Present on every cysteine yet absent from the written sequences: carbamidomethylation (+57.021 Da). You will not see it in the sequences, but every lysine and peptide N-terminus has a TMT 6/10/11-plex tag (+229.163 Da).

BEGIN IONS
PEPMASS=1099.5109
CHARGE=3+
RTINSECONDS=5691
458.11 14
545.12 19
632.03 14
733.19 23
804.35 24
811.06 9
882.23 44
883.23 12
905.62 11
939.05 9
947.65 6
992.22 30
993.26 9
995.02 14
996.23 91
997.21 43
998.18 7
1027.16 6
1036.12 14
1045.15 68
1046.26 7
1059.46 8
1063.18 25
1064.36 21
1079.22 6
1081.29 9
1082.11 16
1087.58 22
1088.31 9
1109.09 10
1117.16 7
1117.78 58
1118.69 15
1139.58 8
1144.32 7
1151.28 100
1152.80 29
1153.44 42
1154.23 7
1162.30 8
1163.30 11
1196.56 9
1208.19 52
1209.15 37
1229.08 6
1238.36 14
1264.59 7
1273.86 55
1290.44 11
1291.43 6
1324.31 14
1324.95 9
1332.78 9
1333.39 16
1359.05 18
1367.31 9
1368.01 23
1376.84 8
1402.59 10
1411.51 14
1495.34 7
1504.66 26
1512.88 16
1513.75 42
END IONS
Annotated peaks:
y4 458.11
y5 +S 545.12
y6 +S 632.03
y7 +T 733.19
y10 +STA 992.22
y11 +A 1063.18
y12 +V 1162.30
y13 +Q 1290.44
y19++ 939.05
y21++ +PD 1045.15
y23++ +PD 1151.28
y24++ +N 1208.19
b5 811.06
b6 +A 882.23
b19++ 1117.78
b20++ +A 1153.44
b21++ +S 1196.56
b24++ +TAT 1333.39
b28++ 1512.88
b7 or y20++ 996.23
b6 isotope 883.23
y10 isotope 993.26
y11 isotope 1064.36
y13 isotope 1291.43
Candidate: TFSDMANPDPDGSQNSLQVASTATSSGEPR (confidence 0.99)
Modified residues: only the fixed ones; Theoretical neutral mass: 3295.5102 Da; Precursor error: +0.2 ppm; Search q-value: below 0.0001; Organism: Mus musculus; Order not fixed by the main ion series: T1-M5, P8-D9, P10-D11, G12-L17, T22-A23, G27-E28, P29-R30

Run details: Taxonomy: Mus musculus. Proteins were digested with trypsin. Frag. method: CID. Fragment masses are of low resolution, good to about 0.5 m/z.